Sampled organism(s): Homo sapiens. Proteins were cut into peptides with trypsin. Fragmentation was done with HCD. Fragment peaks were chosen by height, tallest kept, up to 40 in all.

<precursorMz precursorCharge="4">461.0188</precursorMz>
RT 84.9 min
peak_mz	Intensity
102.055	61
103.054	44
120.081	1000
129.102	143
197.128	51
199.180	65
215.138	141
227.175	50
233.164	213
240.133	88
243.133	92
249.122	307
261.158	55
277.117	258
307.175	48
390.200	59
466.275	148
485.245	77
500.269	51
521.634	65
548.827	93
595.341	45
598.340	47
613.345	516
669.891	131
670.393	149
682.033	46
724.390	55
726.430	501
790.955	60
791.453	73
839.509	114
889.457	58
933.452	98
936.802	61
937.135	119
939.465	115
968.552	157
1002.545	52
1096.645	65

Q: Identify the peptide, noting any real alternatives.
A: LFELLEKEILFYRK
Est. probability: 0.99

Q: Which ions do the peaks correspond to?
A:
  466.275 y3
  613.345 y4
  307.175 y4++
  726.430 y5
  839.509 y6
  968.552 y7
  1096.645 y8
  548.827 y8++
  669.891 y10++
  790.955 y12++
  261.158 b2
  390.200 b3
  1002.545 b8
  129.102 y1-H2O
  233.164 a2
  199.180 internal LL-CO
  215.138 internal EL-CO
  227.175 internal LL
  243.133 internal EL
  249.122 internal FE-CO
  277.117 internal FE
  500.269 internal LEKE
  102.055 Imm-E
  120.081 Imm-F
  670.393 y10++ isotope
  791.453 y12++ isotope

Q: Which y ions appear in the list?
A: y3, y4, y5, y6, y7, y8, y10 and y12.

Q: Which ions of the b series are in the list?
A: b2, b3 and b8.